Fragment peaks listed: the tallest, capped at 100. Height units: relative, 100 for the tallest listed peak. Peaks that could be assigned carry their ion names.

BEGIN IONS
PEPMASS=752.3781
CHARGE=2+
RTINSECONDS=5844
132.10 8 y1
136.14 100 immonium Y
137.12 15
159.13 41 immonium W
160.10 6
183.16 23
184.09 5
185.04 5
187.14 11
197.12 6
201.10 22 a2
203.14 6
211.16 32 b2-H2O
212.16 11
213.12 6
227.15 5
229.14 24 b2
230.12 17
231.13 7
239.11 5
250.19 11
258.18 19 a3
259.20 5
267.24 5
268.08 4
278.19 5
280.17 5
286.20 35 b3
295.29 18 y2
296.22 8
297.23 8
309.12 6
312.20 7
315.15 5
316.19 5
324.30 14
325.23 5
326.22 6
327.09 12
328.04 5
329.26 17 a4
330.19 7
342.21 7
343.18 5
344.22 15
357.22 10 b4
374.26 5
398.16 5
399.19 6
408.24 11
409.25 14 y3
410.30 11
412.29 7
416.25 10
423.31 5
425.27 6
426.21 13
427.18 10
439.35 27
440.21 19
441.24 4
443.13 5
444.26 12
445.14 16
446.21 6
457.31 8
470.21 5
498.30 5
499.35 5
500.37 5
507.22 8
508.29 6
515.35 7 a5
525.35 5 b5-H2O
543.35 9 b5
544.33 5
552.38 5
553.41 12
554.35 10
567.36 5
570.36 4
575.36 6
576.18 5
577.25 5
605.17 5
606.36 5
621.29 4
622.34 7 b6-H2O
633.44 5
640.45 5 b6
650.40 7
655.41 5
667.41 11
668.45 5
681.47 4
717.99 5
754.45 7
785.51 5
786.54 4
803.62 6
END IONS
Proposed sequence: VEGAWPLIDNNYL (prob. 0.95) or VEGAWPLLDNNYL (prob. 0.05)
PTMs: none; Elemental formula: C70H102N16O21; Calculated monoisotopic mass: 1502.7405 Da; Share of listed intensity explained: 37%; Bonds covered: 8 of 12; Cleavage: one end was not made by the enzyme

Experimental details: Digestion: trypsin. Ions fragmented via HCD. Fragment tolerance: 0.5 m/z.